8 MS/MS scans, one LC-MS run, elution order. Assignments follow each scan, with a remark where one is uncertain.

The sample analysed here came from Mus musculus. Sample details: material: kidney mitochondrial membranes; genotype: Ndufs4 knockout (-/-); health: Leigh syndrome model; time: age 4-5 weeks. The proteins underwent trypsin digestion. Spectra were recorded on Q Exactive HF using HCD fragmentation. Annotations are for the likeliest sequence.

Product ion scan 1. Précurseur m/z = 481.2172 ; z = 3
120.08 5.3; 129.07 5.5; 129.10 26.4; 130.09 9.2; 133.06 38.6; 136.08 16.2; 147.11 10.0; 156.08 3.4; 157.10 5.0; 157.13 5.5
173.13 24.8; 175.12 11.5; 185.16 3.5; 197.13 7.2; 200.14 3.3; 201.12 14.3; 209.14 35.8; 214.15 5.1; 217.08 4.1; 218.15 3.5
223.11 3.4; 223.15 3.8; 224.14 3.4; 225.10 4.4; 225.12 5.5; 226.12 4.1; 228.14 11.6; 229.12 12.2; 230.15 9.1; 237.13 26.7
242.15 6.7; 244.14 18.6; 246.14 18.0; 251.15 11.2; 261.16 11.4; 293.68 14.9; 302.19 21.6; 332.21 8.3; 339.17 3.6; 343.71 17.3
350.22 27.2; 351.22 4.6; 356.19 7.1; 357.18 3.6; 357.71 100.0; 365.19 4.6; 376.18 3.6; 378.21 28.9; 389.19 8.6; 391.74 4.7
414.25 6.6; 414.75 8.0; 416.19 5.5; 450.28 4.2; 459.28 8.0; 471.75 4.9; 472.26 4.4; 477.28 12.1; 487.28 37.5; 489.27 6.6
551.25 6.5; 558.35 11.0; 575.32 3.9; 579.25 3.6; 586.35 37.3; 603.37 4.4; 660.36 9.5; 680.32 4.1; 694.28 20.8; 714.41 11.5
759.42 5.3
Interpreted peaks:
- y1 +K, 147.11
- y2 +N, 261.16
- y3 +D, 376.18
- y4 +I, 489.27
- b4, 416.19
- b5 +Y, 579.25
- b6 +D, 694.28
- y1-H2O, 129.10
- y1-NH3, 130.09
- b3-H2O++, 156.08
- a5, 551.25
- Imm-Y, 136.08
Match: RDGSYDMQIDNK
Chance of being right: 90%
PTMs: none; Molecular formula: C58H92N18O23S; Error: -0.4 ppm; From protein: Methylcrotonoyl-CoA carboxylase subunit alpha, mitochondrial (Mccc1, Q99MR8); Neutral mass: 1440.630 Da; Peptide ends: one end was not made by the enzyme

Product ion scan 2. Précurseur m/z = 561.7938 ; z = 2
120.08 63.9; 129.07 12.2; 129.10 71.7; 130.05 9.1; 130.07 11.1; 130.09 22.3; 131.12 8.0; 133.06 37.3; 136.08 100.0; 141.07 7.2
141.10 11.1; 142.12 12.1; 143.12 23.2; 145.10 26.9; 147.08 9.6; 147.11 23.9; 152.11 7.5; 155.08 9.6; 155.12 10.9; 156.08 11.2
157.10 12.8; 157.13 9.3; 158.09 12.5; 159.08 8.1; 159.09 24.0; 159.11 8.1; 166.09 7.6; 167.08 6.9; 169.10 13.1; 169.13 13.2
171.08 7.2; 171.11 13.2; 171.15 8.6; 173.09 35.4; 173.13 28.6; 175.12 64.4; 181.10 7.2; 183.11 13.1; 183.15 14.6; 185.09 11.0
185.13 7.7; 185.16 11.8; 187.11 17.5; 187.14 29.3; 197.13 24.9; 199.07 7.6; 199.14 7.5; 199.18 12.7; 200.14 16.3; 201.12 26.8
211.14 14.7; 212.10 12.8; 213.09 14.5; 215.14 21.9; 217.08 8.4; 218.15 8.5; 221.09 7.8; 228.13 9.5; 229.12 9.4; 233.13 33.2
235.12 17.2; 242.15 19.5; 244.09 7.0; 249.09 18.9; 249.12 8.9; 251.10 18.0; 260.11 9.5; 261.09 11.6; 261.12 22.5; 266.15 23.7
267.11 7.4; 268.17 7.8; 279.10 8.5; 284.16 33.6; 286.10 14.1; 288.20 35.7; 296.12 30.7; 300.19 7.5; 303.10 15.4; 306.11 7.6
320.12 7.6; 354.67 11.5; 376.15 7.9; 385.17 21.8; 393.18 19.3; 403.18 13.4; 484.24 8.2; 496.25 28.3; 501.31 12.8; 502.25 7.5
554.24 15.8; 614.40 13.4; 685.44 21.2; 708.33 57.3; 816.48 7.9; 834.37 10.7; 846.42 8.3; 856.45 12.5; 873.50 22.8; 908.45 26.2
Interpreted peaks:
- y1 +R, 175.12
- y4 +YAS, 496.25
- y6 +PD, 708.33
- y6++, 354.67
- y8 +SL, 908.45
- b2 +LT, 215.14
- y1-NH3, 158.09
- b2-H2O, 197.13
- b3-H2O, 284.16
- a2, 187.14
- int PDY, 376.15
- Imm-Y, 136.08
Match: LTSLPDYASR
Chance of being right: 45%
Other contenders: other 55%
Neutral mass: 1121.573 Da

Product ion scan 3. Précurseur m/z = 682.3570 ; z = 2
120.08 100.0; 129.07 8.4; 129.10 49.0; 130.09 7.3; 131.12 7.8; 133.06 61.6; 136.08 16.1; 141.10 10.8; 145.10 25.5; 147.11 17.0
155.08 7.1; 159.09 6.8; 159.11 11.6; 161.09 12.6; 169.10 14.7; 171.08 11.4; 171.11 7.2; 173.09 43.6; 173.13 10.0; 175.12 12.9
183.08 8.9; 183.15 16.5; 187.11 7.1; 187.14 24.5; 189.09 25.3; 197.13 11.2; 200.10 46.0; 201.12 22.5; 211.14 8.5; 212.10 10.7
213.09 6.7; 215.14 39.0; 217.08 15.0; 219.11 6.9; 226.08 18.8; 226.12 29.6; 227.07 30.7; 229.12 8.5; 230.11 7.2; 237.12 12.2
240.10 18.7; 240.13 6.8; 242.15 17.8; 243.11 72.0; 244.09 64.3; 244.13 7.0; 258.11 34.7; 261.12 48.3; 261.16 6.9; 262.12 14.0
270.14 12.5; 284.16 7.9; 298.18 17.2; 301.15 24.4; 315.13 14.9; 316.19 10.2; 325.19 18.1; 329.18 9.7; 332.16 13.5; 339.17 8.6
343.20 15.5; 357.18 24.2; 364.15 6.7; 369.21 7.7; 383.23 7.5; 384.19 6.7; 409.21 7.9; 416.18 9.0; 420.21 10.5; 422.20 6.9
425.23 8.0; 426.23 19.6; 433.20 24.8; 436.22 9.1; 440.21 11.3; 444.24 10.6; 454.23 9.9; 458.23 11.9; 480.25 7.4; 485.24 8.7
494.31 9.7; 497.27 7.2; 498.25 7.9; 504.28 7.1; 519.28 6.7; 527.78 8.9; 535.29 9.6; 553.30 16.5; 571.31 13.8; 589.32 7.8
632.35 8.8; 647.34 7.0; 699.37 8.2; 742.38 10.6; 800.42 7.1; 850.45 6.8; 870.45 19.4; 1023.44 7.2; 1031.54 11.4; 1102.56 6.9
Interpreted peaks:
- y1 +N, 133.06
- y2 +Q, 261.12
- y3 +A, 332.16
- y4 +T, 433.20
- y6 +TI, 647.34
- b2 +TS, 189.09
- b6, 589.32
- y2-H2O, 243.11
- y2-NH3, 244.09
- y3-NH3, 315.13
- y4-NH3, 416.18
- b2-H2O, 171.08
- b3-H2O, 258.11
- b4-H2O, 357.18
- b5-H2O, 458.23
- b6-H2O, 571.31
- b7-H2O, 699.37
- b8-H2O, 800.42
- a2, 161.09
- int TIT-H2O, 298.18
- int TAQ, 301.15
- int TIT, 316.19
- int TLQ-H2O, 325.19
- int TLQ, 343.20
- int TLQT, 444.24
Match: TSSVTLQTITAQN
Chance of being right: 99%
PTMs: none; Molecular formula: C56H98N16O23; Error: +0.3 ppm; From protein: MICOS complex subunit Mic60 (Immt, Q8CAQ8); Neutral mass: 1362.699 Da; Peptide ends: one end was not made by the enzyme

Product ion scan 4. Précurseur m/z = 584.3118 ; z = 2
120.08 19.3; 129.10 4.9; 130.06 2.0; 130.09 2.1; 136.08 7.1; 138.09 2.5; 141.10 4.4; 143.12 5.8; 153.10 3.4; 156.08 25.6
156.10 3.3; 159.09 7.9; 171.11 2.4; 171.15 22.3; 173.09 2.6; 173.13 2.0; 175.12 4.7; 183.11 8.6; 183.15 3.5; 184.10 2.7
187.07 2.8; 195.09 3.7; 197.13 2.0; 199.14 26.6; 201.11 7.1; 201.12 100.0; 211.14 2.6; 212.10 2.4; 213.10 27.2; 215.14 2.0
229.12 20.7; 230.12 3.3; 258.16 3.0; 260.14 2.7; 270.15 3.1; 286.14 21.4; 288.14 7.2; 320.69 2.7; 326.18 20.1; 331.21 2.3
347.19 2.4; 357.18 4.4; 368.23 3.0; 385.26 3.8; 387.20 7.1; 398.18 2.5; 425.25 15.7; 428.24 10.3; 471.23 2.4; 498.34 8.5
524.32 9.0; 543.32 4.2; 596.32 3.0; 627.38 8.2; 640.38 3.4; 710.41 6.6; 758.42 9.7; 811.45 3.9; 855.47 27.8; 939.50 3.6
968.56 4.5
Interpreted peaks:
- y1 +H, 156.08
- y2 +G, 213.10
- y3 +L, 326.18
- y4 +V, 425.25
- y5 +V, 524.32
- y6 +W, 710.41
- y7 +T, 811.45
- y9 +GA, 939.50
- b2 +DL, 229.12
- b3 +G, 286.14
- b4 +A, 357.18
- y2-H2O, 195.09
- a2, 201.12
- int LG-CO, 143.12
- int LG, 171.11
- int VV-CO, 171.15
- int AT, 173.09
- int VV, 199.14
- int TW-CO, 260.14
- int TW, 288.14
- int TWV, 387.20
- Imm-W, 159.09
Match: DLGATWVVLGH
Chance of being right: 99%
PTMs: none; Molecular formula: C54H82N14O15; Error: +0.5 ppm; From protein: Triosephosphate isomerase (Tpi1, P17751); Neutral mass: 1166.609 Da; Peptide ends: one end was not made by the enzyme

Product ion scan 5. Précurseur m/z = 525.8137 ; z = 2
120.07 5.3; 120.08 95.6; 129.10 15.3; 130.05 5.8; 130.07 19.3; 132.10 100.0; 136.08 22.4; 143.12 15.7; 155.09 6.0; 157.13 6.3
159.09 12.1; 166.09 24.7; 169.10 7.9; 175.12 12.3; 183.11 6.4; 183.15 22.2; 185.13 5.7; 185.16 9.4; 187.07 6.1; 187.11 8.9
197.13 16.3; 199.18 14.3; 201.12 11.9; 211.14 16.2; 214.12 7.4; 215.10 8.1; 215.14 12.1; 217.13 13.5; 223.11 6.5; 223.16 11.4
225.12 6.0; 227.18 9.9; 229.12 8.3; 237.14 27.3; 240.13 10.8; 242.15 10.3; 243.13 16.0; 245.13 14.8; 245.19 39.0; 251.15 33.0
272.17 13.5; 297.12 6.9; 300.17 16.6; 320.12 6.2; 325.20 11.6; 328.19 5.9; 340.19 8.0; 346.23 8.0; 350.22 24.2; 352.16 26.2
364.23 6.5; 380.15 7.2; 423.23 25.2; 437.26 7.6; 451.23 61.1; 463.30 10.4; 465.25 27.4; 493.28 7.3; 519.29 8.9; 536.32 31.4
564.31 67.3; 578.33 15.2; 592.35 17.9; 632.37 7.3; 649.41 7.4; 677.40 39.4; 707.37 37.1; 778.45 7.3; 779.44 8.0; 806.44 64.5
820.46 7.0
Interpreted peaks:
- y1 +L, 132.10
- b2 +VD, 215.10
- b3 +I, 328.19
- b4 +H, 465.25
- b5 +L, 578.33
- b7 +LE, 820.46
- a2, 187.11
Match: VDIHLLEVL
Chance of being right: 75%
Other contenders: other 25%
Neutral mass: 1049.613 Da

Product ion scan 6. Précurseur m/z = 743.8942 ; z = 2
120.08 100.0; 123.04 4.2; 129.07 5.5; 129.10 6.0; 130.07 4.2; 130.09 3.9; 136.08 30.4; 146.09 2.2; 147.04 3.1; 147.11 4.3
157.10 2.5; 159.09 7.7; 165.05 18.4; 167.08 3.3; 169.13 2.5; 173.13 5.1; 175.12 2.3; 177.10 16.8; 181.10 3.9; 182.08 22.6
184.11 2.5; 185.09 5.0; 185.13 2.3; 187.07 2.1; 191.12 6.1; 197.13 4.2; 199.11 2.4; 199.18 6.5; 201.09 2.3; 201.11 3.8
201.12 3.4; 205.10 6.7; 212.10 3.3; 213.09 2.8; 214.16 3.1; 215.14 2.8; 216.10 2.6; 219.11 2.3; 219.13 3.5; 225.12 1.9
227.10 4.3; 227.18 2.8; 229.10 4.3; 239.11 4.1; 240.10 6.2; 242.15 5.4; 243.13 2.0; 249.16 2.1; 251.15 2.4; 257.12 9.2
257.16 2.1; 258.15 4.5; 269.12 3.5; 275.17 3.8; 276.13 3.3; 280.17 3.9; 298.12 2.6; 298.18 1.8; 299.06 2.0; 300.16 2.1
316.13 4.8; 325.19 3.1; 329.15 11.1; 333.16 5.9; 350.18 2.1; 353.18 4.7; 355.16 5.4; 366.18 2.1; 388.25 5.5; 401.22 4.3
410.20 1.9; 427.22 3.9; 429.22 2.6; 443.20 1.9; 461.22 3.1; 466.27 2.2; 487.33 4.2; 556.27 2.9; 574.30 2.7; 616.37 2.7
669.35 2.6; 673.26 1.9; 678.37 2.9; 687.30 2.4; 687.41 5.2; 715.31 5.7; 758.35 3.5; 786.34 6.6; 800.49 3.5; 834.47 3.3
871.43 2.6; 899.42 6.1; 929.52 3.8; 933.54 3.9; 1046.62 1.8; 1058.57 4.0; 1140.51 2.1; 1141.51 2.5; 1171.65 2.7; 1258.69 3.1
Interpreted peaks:
- y1 +K, 147.11
- y2 +Q, 275.17
- y3 +L, 388.25
- y4 +V, 487.33
- y5 +E, 616.37
- y6 +A, 687.41
- y7 +L, 800.49
- y8 +E, 929.52
- y9 +E, 1058.57
- y10 +L, 1171.65
- y11 +S, 1258.69
- y12++ +P, 678.37
- b2 +MP, 229.10
- b3 +S, 316.13
- b4 +L, 429.22
- b6 +EE, 687.30
- b8 +LA, 871.43
- y1-H2O, 129.10
- y1-NH3, 130.09
- y2-H2O, 257.16
- y2-NH3, 258.15
- b3-H2O, 298.12
- a2, 201.11
- a4, 401.22
Match: MPSLEELAEVLQK
Chance of being right: 90%
PTMs: none; Molecular formula: C65H111N15O22S; Error: -0.7 ppm; From protein: Ester hydrolase C11orf54 homolog (Q91V76); Neutral mass: 1485.774 Da; Peptide ends: one end was not made by the enzyme

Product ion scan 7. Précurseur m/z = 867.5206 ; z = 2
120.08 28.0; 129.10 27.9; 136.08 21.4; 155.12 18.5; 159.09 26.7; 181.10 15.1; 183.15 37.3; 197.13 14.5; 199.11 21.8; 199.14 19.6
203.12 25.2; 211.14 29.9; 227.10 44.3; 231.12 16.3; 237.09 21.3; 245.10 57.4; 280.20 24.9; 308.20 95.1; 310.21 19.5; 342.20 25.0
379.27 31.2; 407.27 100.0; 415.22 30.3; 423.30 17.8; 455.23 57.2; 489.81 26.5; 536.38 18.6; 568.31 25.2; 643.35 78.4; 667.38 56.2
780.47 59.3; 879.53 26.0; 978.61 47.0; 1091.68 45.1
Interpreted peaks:
- y2 +MS, 237.09
- y6, 643.35
- b2 +VV, 199.14
- b8, 879.53
- b9 +V, 978.61
- b10 +L, 1091.68
Match: VVLPM[Oxidation]PILVLPPIVMS
Chance of being right: 85%
Other contenders: other 15%
PTMs: oxidation on M5; Molecular formula: C83H144N16O19S2; Error: +1.8 ppm; From protein: Sideroflexin-5 (Sfxn5, Q925N0); Neutral mass: 1733.027 Da; Peptide ends: one end was not made by the enzyme

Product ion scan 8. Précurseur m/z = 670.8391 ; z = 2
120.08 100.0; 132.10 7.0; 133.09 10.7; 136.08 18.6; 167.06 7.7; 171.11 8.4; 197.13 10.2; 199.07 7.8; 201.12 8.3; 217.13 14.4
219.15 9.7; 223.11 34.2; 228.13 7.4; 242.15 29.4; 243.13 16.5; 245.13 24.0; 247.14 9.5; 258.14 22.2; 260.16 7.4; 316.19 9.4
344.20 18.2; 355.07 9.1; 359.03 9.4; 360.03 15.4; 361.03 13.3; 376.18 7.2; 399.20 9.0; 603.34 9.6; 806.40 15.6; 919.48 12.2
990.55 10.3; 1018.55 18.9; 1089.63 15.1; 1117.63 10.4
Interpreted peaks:
- y1 +L, 132.10
- y2 +Q, 260.16
- y5 +PFV, 603.34
- b3 +SGL, 258.14
- y2-H2O, 242.15
- y2-NH3, 243.13
- int PFV, 344.20
- Imm-F, 120.08
- Imm-Y, 136.08
Match: SGLMYWPFVQL
Chance of being right: 85%
Other contenders: other 15%
PTMs: none; Molecular formula: C66H93N13O15S; Error: +0.1 ppm; From protein: Mpv17-like protein (Mpv17l, Q99MS3); Neutral mass: 1339.664 Da; Peptide ends: one end was not made by the enzyme